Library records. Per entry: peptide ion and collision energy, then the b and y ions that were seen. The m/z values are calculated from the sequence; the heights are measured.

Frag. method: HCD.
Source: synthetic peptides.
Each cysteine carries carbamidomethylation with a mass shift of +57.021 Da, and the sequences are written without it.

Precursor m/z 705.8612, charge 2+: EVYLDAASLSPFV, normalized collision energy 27
118.086 0.06 <y1>
229.118 0.08 <b2>
265.155 0.17 <y2>
362.207 1.00 <y3>
392.182 0.15 <b3>
449.239 0.20 <y4>
505.266 0.05 <b4>
691.330 0.13 <b6>
762.367 0.10 <b7>
849.399 0.06 <b8>
1019.541 0.05 <y10>
1049.515 0.07 <b10>

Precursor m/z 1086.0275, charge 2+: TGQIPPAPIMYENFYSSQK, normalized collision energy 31
159.076 0.02 <b2>
275.171 0.01 <y2>
287.135 0.34 <b3>
362.203 0.02 <y3>
400.219 0.06 <b4>
449.235 0.03 <y4>
497.272 0.02 <b5>
612.299 0.02 <y5>
665.362 0.04 <b7>
753.850 0.03 <y12²⁺>
759.367 0.01 <y6>
789.369 0.01 <y13²⁺>
837.895 0.03 <y14²⁺>
873.410 0.02 <y7>
886.422 1.00 <y15²⁺>
1002.453 0.02 <y8>
1165.516 0.02 <y9>
1296.557 0.03 <y10>
1506.693 0.06 <y12>
1577.730 0.01 <y13>
1674.783 0.02 <y14>
1771.836 0.06 <y15>

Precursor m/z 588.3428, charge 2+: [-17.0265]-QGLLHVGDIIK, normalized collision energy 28
147.113 0.95 <y1>
260.197 0.38 <y2>
282.145 0.03 <b3>
373.281 0.37 <y3>
391.232 1.00 <y7²⁺>
395.229 0.03 <b4>
402.206 0.03 <b8²⁺>
447.774 0.26 <y8²⁺>
488.308 0.05 <y4>
532.288 0.93 <b5>
532.827 0.02 <y10²⁺>
545.329 0.85 <y5>
631.356 0.51 <b6>
644.398 0.84 <y6>
688.378 0.08 <b7>
781.457 0.58 <y7>
803.405 0.80 <b8>
894.541 0.04 <y8>
916.489 0.94 <b9>
1029.573 0.59 <b10>

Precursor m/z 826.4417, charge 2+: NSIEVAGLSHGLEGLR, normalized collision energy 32
175.119 0.19 <y1>
202.082 0.67 <b2>
288.203 0.03 <y2>
315.166 0.72 <b3>
345.224 0.33 <y3>
434.735 0.04 <y8²⁺>
444.209 0.77 <b4>
474.267 0.10 <y4>
519.788 0.12 <y10²⁺>
543.277 0.16 <b5>
555.307 0.19 <y11²⁺>
587.351 0.05 <y5>
604.841 0.21 <y12²⁺>
614.314 0.05 <b6>
644.373 0.36 <y6>
669.362 0.16 <y13²⁺>
671.336 0.04 <b7>
725.904 0.16 <y14²⁺>
769.420 0.07 <y15²⁺>
781.432 0.34 <y7>
784.420 0.03 <b8>
868.464 0.62 <y8>
871.452 0.01 <b9>
981.548 0.18 <y9>
1008.511 0.01 <b10>
1038.569 0.92 <y10>
1065.532 0.02 <b11>
1109.606 1.00 <y11>
1178.616 0.02 <b12>
1208.675 0.39 <y12>
1307.659 0.03 <b13>
1337.717 0.41 <y13>
1450.801 0.04 <y14>
1477.765 0.01 <b15>

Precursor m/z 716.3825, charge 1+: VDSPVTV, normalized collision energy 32
118.086 0.03 <y1>
215.103 0.21 <b2>
219.134 0.53 <y2>
302.135 0.32 <b3>
318.202 0.07 <y3>
399.187 0.65 <b4>
415.255 1.00 <y4>
498.256 0.40 <b5>
502.287 0.28 <y5>
599.304 0.25 <b6>
617.314 0.02 <y6>

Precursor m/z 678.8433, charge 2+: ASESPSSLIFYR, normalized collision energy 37
159.076 0.22 <b2>
175.119 0.24 <y1>
288.119 0.05 <b3>
338.182 0.11 <y2>
375.151 0.04 <b4>
485.251 0.26 <y3>
491.771 0.07 <y8²⁺>
598.335 0.28 <y4>
711.419 0.14 <y5>
798.451 0.28 <y6>
885.483 0.40 <y7>
982.536 1.00 <y8>
1069.568 0.31 <y9>
1198.610 0.07 <y10>
1285.642 0.02 <y11>

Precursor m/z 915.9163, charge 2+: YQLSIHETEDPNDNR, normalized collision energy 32
175.119 0.03 <y1>
289.162 0.32 <y2>
292.129 0.37 <b2>
404.189 0.02 <y3>
405.213 0.08 <b3>
492.245 0.06 <b4>
613.755 0.18 <y10²⁺>
615.284 1.00 <y5>
713.813 0.06 <y12²⁺>
730.311 0.08 <y6>
742.388 0.09 <b6>
770.355 0.07 <y13²⁺>
859.354 0.04 <y7>
871.431 0.08 <b7>
960.402 0.19 <y8>
972.479 0.03 <b8>
1089.444 0.24 <y9>
1101.521 0.02 <b9>
1216.548 0.17 <b10>
1226.503 0.34 <y10>
1339.587 0.05 <y11>
1426.619 0.11 <y12>
1427.644 0.05 <b12>
1539.703 0.05 <y13>
1542.671 0.04 <b13>

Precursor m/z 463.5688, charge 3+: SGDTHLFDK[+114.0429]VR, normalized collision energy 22
145.061 0.20 <b2>
175.119 0.04 <y1>
249.601 0.02 <b5²⁺>
258.666 0.03 <y3²⁺>
260.088 0.05 <b3>
274.187 0.07 <y2>
306.143 0.03 <b6²⁺>
316.180 0.01 <y4²⁺>
379.677 0.02 <b7²⁺>
389.714 0.03 <y5²⁺>
437.190 0.03 <b8²⁺>
446.256 0.03 <y6²⁺>
498.194 0.05 <b5>
514.785 0.09 <y7²⁺>
516.325 0.08 <y3>
558.259 0.04 <b9²⁺>
565.309 0.25 <y8²⁺>
607.794 0.01 <b10²⁺>
611.278 0.05 <b6>
622.823 0.84 <y9²⁺>
631.352 0.16 <y4>
651.333 1.00 <y10²⁺>
758.347 0.02 <b7>
778.421 0.14 <y5>
873.374 0.02 <b8>
891.505 0.05 <y6>

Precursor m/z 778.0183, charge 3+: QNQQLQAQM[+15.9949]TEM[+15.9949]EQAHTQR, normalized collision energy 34
175.119 0.33 <y1>
243.109 0.63 <b2>
303.178 0.40 <y2>
371.167 0.81 <b3>
404.225 0.73 <y3>
499.226 0.23 <b4>
541.284 0.62 <y4>
573.254 0.14 <y9²⁺>
612.310 0.79 <b5>
623.778 0.22 <y10²⁺>
697.295 0.45 <y11²⁺>
740.369 0.40 <b6>
761.325 0.38 <y12²⁺>
796.843 1.00 <y13²⁺>
860.872 0.29 <y14²⁺>
869.422 0.33 <y7>
917.415 0.49 <y15²⁺>
981.444 0.20 <y16²⁺>
1016.458 0.48 <y8>
1246.548 0.16 <y10>